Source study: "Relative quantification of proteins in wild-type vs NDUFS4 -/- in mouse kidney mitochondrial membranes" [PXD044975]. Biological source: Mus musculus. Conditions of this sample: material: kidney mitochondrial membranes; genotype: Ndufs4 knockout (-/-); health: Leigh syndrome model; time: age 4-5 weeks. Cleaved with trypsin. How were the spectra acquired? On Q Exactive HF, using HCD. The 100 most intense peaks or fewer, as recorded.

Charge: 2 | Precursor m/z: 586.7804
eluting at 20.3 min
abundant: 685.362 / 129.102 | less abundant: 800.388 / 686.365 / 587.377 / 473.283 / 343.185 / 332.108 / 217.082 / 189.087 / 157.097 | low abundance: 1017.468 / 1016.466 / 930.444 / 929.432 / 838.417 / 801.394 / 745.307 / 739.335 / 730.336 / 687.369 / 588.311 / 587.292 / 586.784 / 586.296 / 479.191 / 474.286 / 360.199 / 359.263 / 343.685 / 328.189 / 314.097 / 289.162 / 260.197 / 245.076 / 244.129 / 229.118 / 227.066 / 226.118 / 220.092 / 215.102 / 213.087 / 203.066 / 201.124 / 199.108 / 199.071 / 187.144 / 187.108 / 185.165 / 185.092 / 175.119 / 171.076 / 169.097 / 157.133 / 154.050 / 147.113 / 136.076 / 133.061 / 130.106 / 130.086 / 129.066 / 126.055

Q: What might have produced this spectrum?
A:
1. GVSEDPDLANR [0.99]

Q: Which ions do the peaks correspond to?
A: 129.102 (a2), 130.106 (a2 isotope), 157.097 (b2), 169.097 (internal VS-H2O), 175.119 (y1), 185.092 (internal DP-CO), 187.108 (internal VS), 189.087 (internal SE-CO), 199.071 (internal SE-H2O), 201.124 (internal DL-CO), 213.087 (internal DP), 217.082 (internal SE), 226.118 (b3-H2O), 227.066 (internal ED-H2O), 229.118 (internal DL), 244.129 (b3), 245.076 (internal ED), 289.162 (y2), 314.097 (internal SED-H2O), 332.108 (internal SED), 343.185 (y6²⁺), 343.685 (y6²⁺ isotope), 360.199 (y3), 473.283 (y4), 474.286 (y4 isotope), 586.784 (prec²⁺), 685.362 (y6), 686.365 (y6 isotope), 687.369 (y6 2nd isotope), 800.388 (y7), 801.394 (y7 isotope), 929.432 (y8), 930.444 (y8 isotope), 1016.466 (y9), 1017.468 (y9 isotope)

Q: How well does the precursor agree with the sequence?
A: Theory gives m/z 586.7807; the error is then -0.6 ppm.

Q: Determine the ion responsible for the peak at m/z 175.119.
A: m/z 175.119 = y1; the last residue (R), charge 1+.

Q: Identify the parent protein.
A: Cadherin-16 (Cdh16, O88338), residues 690 to 700.